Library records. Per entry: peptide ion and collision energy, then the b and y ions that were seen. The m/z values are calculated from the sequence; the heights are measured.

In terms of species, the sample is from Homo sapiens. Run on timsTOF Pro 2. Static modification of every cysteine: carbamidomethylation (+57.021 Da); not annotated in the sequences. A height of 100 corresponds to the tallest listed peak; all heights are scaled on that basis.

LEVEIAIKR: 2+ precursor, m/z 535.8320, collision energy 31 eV
243.13 19 b2
342.20 25 b3
487.34 62 y4
600.42 100 y5
729.46 34 y6
828.53 36 y7
957.57 40 y8

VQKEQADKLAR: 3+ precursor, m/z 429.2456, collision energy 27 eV
359.24 21 y3
401.23 100 y7(2+)
485.27 62 b4
487.34 38 y4
520.79 67 b9(2+)
529.80 99 y9(2+)
593.83 40 y10(2+)
602.36 64 y5
673.40 65 y6
801.46 36 y7
930.50 86 y8
1058.60 67 y9

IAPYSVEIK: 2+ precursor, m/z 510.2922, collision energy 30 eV
260.20 33 y2
389.24 18 y3
488.31 31 y4
532.28 18 b5
575.34 100 y5
738.40 73 y6
760.39 12 b7
835.46 47 y7
906.49 29 y8

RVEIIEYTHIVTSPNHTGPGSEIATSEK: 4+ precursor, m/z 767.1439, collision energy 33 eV
363.19 57 y3
464.24 32 y4
498.30 44 b4
509.76 89 y10(2+)
535.27 47 y5
538.27 41 y11(2+)
571.30 73 b9(2+)
588.79 62 y12(2+)
611.39 36 b5
627.85 97 b10(2+)
648.36 43 y6
657.32 36 y13(2+)
677.38 38 b11(2+)
727.90 60 b12(2+)
740.43 48 b6
762.87 64 y15(2+)
771.42 48 b13(2+)
856.91 46 y17(2+)
864.43 24 y8
876.97 66 b15(2+)
903.49 24 b7
906.44 100 y18(2+)
921.45 39 y9
945.50 46 b16(2+)
962.98 55 y19(2+)
1004.54 56 b8
1018.51 43 y10
1031.51 40 y20(2+)
1075.53 40 y11
1082.04 30 y21(2+)
1141.60 23 b9
1176.57 40 y12
1254.68 17 b10
1313.63 42 y13
1353.75 39 b11

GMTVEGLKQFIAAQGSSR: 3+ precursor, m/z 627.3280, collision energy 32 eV
262.15 24 y2
290.12 26 b3
349.18 20 y3
389.19 39 b4
406.20 72 y4
408.72 41 b8(2+)
518.23 32 b5
532.78 60 y10(2+)
534.26 31 y5
546.28 31 b10(2+)
596.83 42 y11(2+)
602.82 19 b11(2+)
605.30 27 y6
653.37 21 y12(2+)
676.34 100 y7
681.88 20 y13(2+)
688.33 33 b7
737.89 23 b14(2+)
746.40 25 y14(2+)
766.40 21 b15(2+)
789.42 44 y8
795.93 32 y15(2+)
846.46 37 y16(2+)
853.43 25 b17(2+)
936.49 37 y9
944.49 31 b9
1064.55 33 y10
1091.56 21 b10
1192.64 18 y11

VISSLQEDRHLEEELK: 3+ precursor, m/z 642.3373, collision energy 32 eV
213.16 2 b2
260.20 4 y2
300.19 2 b3
387.22 3 b4
389.24 3 y3
449.24 1 y7(2+)
500.31 1 b5
518.28 7 y4
527.29 3 y8(2+)
583.30 2 b10(2+)
584.80 3 y9(2+)
628.37 1 b6
639.84 3 b11(2+)
647.32 5 y5
649.32 7 y10(2+)
704.36 2 b12(2+)
713.35 9 y11(2+)
757.41 1 b7
760.41 6 y6
768.89 1 b13(2+)
769.89 6 y12(2+)
813.41 14 y13(2+)
833.41 2 b14(2+)
856.93 100 y14(2+)
889.95 1 b15(2+)
897.47 3 y7
913.47 20 y15(2+)
1028.54 1 b9
1053.57 1 y8
1165.60 1 b10
1168.60 1 y9
1297.64 1 y10
1425.70 1 y11
1538.78 1 y12

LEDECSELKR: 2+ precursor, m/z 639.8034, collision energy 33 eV
243.13 72 b2
358.16 35 b3
416.30 35 y3
487.20 59 b4
545.34 46 y4
632.37 34 y5
792.40 100 y6
863.31 14 b7
921.45 78 y7
1036.47 84 y8
1165.52 34 y9

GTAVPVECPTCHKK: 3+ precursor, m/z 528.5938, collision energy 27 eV
230.11 21 b3
275.21 13 y2
412.27 14 y3
465.72 13 y7(2+)
530.24 23 y8(2+)
572.30 24 y4
579.77 26 y9(2+)
628.30 100 y10(2+)
654.35 21 b7
673.35 23 y5
677.83 16 y11(2+)
713.35 25 y12(2+)
770.40 35 y6
930.43 12 y7
1059.47 18 y8
1158.54 5 y9
1255.59 11 y10

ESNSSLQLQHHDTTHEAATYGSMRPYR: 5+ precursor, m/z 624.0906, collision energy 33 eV
418.16 23 b4
433.72 60 y7(2+)
435.24 26 y3
515.25 12 y8(2+)
565.77 38 y9(2+)
591.34 31 y4
601.29 100 y10(2+)
636.81 68 y11(2+)
701.33 85 y12(2+)
769.86 51 y13(2+)
820.39 33 y14(2+)
858.39 40 b15(2+)
866.43 26 y7
870.91 43 y15(2+)
928.42 55 y16(2+)
987.47 20 b9
996.95 40 y17(2+)
1065.48 29 y18(2+)
1130.54 5 y9

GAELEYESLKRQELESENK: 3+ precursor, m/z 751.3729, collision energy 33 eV
258.11 27 b3
261.16 36 y2
371.19 72 b4
390.20 28 y3
477.23 22 y4
500.24 16 b5
566.78 26 y9(2+)
606.27 11 y5
630.83 30 y10(2+)
638.83 35 b11(2+)
663.30 16 b6
719.36 39 y6
730.89 67 y12(2+)
792.34 27 b7
795.41 100 y13(2+)
823.92 25 b14(2+)
848.40 25 y7
876.94 95 y14(2+)
879.37 38 b8
941.46 51 y15(2+)
976.46 25 y8
992.46 19 b9
996.48 8 b17(2+)
998.01 34 y16(2+)
1053.50 8 b18(2+)
1062.53 25 y17(2+)
1132.56 13 y9
1276.65 16 b11

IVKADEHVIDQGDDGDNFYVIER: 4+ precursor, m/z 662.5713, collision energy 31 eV
340.19 68 y5(2+)
397.21 94 b7(2+)
417.25 50 y3
446.75 86 b8(2+)
503.29 66 b9(2+)
516.31 78 y4
527.32 36 b5
560.80 88 b10(2+)
624.83 83 b11(2+)
679.38 100 y5
710.86 58 b13(2+)
764.34 59 y13(2+)
768.37 57 b14(2+)
793.42 43 b7
826.45 39 y6
854.39 39 b16(2+)
892.49 45 b8
911.42 47 b17(2+)
940.49 27 y7
984.95 60 b18(2+)
1005.57 57 b9
1120.60 13 b10

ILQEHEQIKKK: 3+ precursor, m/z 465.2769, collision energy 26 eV
275.21 58 y2
311.17 62 b5(2+)
355.23 54 b3
387.25 74 y6(2+)
403.30 65 y3
455.78 64 y7(2+)
520.30 100 y8(2+)
584.33 70 y9(2+)
640.87 90 y10(2+)
773.49 39 y6
878.44 42 b7
910.55 68 y7
1039.59 9 y8

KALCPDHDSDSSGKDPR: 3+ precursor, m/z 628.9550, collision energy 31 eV
272.17 80 y2
469.21 45 b8(2+)
473.25 28 b4
474.72 43 y9(2+)
570.24 100 b10(2+)
570.31 38 b5
572.32 14 y5
600.77 38 y11(2+)
659.35 28 y6
685.33 28 b6
706.81 63 y13(2+)
746.38 19 y7
749.83 35 b14(2+)
786.82 41 y14(2+)
807.35 43 b15(2+)
843.36 38 y15(2+)
861.41 27 y8
878.88 55 y16(2+)
937.42 16 b8
948.44 28 y9
1063.47 40 y10
1139.48 13 b10
1200.52 13 y11
1226.51 29 b11
1313.54 43 b12

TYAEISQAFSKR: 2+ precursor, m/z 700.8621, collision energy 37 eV
265.12 50 b2
336.16 26 b3
390.25 50 y3
465.20 100 b4
537.31 46 y4
608.35 40 y5
736.41 31 y6
823.44 69 y7
864.41 46 b8
936.53 44 y8
1065.57 23 y9
1136.61 60 y10